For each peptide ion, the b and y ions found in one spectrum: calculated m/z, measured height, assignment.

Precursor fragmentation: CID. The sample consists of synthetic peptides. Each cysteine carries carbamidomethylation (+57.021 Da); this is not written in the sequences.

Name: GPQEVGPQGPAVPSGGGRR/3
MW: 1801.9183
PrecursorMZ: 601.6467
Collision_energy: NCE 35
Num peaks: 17
283.140 2 b3
343.688 5 y7²⁺
412.183 5 b4
477.267 3 y10²⁺
502.284 2 y5
505.778 7 y11²⁺
511.251 10 b5
568.273 5 b6
569.807 5 y12²⁺
589.316 6 y6
618.334 33 y13²⁺
646.845 100 y14²⁺
696.379 15 y15²⁺
760.900 10 y16²⁺
793.384 2 b8
814.911 1 b18²⁺
824.929 7 y17²⁺

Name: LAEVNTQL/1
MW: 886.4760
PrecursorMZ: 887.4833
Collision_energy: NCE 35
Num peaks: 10
314.171 2 b3
361.208 3 y3
413.239 5 b4
475.251 14 y4
527.282 14 b5
574.320 10 y5
628.330 23 b6
703.362 11 y6
756.389 100 b7
774.399 8 y7

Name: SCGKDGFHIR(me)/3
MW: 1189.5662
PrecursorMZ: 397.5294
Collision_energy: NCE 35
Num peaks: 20
189.135 4 y1
220.142 20 y3²⁺
248.070 13 b2
293.677 2 y4²⁺
302.219 16 y2
303.121 2 b6²⁺
305.091 3 b3
322.187 49 y5²⁺
376.655 4 b7²⁺
379.701 21 y6²⁺
433.186 1 b4
439.278 15 y3
443.748 4 y7²⁺
445.185 5 b8²⁺
472.259 100 y8²⁺
548.213 18 b5
552.274 10 y9²⁺
643.367 4 y5
752.303 2 b7
758.394 6 y6

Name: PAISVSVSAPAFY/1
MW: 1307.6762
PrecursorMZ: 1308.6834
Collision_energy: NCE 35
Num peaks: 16
468.282 8 b5
497.239 14 y4
555.314 5 b6
568.277 8 y5
654.382 8 b7
655.309 4 y6
741.414 12 b8
754.377 4 y7
812.451 37 b9
841.409 13 y8
909.504 4 b10
940.477 9 y9
980.541 9 b11
1027.510 3 y10
1127.609 100 b12
1140.594 2 y11

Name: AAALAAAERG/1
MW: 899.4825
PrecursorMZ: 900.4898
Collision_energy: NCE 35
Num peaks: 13
327.203 9 b4
361.183 5 y3
398.240 27 b5
432.220 3 y4
469.277 31 b6
503.257 18 y5
540.314 21 b7
574.294 10 y6
669.357 20 b8
687.378 11 y7
758.416 16 y8
825.458 100 b9
829.453 4 y9

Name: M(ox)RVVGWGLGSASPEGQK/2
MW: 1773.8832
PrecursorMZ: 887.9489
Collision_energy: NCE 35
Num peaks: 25
332.193 22 y3
430.709 11 y9²⁺
502.281 22 b4
558.288 67 y5
559.302 22 b5
608.801 11 y12²⁺
645.320 44 y6
686.846 22 y14²⁺
716.357 33 y7
722.356 22 b14²⁺
745.381 22 b6
802.403 22 b7
803.389 33 y8
814.431 22 y16²⁺
860.411 100 y9
915.487 22 b8
972.508 11 b9
1030.516 22 y11
1059.540 11 b10
1130.578 33 b11
1217.609 78 b12
1273.617 33 y13
1372.686 11 y14
1443.705 33 b14
1500.726 11 b15

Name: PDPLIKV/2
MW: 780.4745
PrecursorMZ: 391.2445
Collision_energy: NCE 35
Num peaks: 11
213.087 50 b2
246.181 6 y2
285.205 11 y5²⁺
332.705 3 b6²⁺
359.265 3 y3
423.224 4 b4
472.349 2 y4
536.308 17 b5
569.402 100 y5
664.403 4 b6
684.429 5 y6

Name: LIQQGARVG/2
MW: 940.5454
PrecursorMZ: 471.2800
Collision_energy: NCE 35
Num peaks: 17
175.108 10 y2
227.175 31 b2
331.209 30 y3
355.234 32 b3
358.196 100 y7²⁺
384.230 44 b7²⁺
402.246 14 y4
414.738 10 y8²⁺
433.764 66 b8²⁺
459.267 63 y5
483.293 11 b4
540.314 7 b5
587.326 59 y6
611.351 11 b6
715.385 82 y7
767.452 22 b7
828.469 2 y8

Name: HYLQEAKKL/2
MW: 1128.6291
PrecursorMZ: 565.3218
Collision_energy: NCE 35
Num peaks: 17
260.197 21 y2
301.130 33 b2
388.292 4 y3
414.214 3 b3
415.261 1 y7²⁺
435.727 2 b7²⁺
459.329 11 y4
496.792 12 y8²⁺
499.775 100 b8²⁺
542.272 11 b4
588.372 4 y5
671.315 20 b5
716.430 4 y6
742.352 24 b6
829.514 35 y7
870.447 43 b7
992.578 11 y8

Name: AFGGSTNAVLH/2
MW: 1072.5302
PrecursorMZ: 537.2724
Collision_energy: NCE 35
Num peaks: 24
156.077 5 y1
219.113 20 b2
269.161 5 y2
276.134 6 b3
277.158 2 y5²⁺
327.682 2 y6²⁺
333.156 5 b4
368.229 8 y3
371.198 2 y7²⁺
399.709 3 y8²⁺
420.188 11 b5
428.220 13 y9²⁺
439.266 7 y4
501.754 21 y10²⁺
521.235 17 b6
553.309 9 y5
635.278 5 b7
654.357 16 y6
706.315 9 b8
741.389 13 y7
798.410 18 y8
805.384 5 b9
855.432 100 y9
918.468 9 b10

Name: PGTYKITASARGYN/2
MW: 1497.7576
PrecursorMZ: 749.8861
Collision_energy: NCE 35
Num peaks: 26
256.129 5 b3
369.680 2 y7²⁺
419.193 16 b4
420.204 4 y8²⁺
509.247 9 y4
540.793 5 y10²⁺
547.287 51 b5
573.817 12 b11²⁺
580.284 14 y5
602.328 9 b12²⁺
622.325 11 y11²⁺
660.372 30 b6
667.316 32 y6
672.849 16 y12²⁺
683.859 84 b13²⁺
701.360 14 y13²⁺
738.353 19 y7
761.419 7 b7
832.456 14 b8
839.401 100 y8
919.488 7 b9
952.485 84 y9
990.525 2 b10
1080.580 28 y10
1146.627 2 b11
1243.643 5 y11

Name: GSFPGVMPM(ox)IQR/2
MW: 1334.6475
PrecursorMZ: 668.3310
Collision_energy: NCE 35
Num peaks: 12
522.770 100 y9²⁺
545.272 9 b6
596.304 14 y10²⁺
639.820 3 y11²⁺
660.350 23 y5
676.312 3 b7
791.390 22 y6
890.459 2 y7
947.480 4 y8
1033.484 1 b10
1044.533 7 y9
1161.543 1 b11